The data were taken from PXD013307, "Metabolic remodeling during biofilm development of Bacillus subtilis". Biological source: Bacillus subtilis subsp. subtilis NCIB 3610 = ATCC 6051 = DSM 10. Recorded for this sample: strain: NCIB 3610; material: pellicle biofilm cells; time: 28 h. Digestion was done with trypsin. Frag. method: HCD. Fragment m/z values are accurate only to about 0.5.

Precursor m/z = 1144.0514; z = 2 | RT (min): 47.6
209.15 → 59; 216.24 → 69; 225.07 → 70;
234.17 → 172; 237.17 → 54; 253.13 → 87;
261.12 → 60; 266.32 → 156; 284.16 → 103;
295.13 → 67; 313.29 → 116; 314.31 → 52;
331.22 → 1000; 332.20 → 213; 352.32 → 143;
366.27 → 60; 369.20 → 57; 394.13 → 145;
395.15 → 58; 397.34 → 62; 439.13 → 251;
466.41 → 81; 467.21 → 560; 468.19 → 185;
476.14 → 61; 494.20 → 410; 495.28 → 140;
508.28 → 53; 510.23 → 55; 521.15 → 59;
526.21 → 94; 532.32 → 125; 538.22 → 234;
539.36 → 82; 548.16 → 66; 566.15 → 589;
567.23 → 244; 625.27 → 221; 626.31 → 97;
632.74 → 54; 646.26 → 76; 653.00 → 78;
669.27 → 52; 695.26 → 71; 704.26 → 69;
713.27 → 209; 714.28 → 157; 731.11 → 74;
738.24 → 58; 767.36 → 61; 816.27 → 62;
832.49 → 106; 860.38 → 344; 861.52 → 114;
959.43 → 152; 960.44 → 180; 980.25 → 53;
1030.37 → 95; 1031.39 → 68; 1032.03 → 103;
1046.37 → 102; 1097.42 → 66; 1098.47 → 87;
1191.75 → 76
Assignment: TIDHVFFVAC(cam)GGSSAIMYPSK - 99%
Modified residues: carbamidomethylation on C10
Molecular formula: C103H155N25O30S2
Calculated monoisotopic mass: 2286.0813 Da
Share of listed intensity explained: 60%
Backbone bonds with an ion: 12 of 20
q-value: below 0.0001
Precursor neutral mass: 2286.088 Da
Stretches of unproven order: T1-H4, G11-A15, S20-K21
Interpreted peaks:
209.15 → 59 unknown; 216.24 → 69 unknown; 225.07 → 70 unknown;
234.17 → 172 y2; 237.17 → 54 unknown; 253.13 → 87 unknown;
261.12 → 60 unknown; 266.32 → 156 unknown; 284.16 → 103 unknown;
295.13 → 67 unknown; 313.29 → 116 unknown; 314.31 → 52 unknown;
331.22 → 1000 y3; 332.20 → 213 unknown; 352.32 → 143 unknown;
366.27 → 60 unknown; 369.20 → 57 unknown; 394.13 → 145 unknown;
395.15 → 58 unknown; 397.34 → 62 unknown; 439.13 → 251 a4;
466.41 → 81 unknown; 467.21 → 560 b4; 468.19 → 185 b4+i;
476.14 → 61 y4-H2O; 494.20 → 410 y4; 495.28 → 140 y4+i;
508.28 → 53 unknown; 510.23 → 55 unknown; 521.15 → 59 unknown;
526.21 → 94 unknown; 532.32 → 125 unknown; 538.22 → 234 a5;
539.36 → 82 unknown; 548.16 → 66 b5-H2O; 566.15 → 589 b5;
567.23 → 244 b5+i; 625.27 → 221 y5; 626.31 → 97 y5+i;
632.74 → 54 unknown; 646.26 → 76 unknown; 653.00 → 78 unknown;
669.27 → 52 unknown; 695.26 → 71 b6-H2O; 704.26 → 69 unknown;
713.27 → 209 b6; 714.28 → 157 unknown; 731.11 → 74 unknown;
738.24 → 58 y6; 767.36 → 61 unknown; 816.27 → 62 unknown;
832.49 → 106 a7; 860.38 → 344 b7; 861.52 → 114 unknown;
959.43 → 152 b8; 960.44 → 180 unknown; 980.25 → 53 unknown;
1030.37 → 95 b9; 1031.39 → 68 b9+i; 1032.03 → 103 unknown;
1046.37 → 102 unknown; 1097.42 → 66 y11; 1098.47 → 87 unknown;
1191.75 → 76 unknown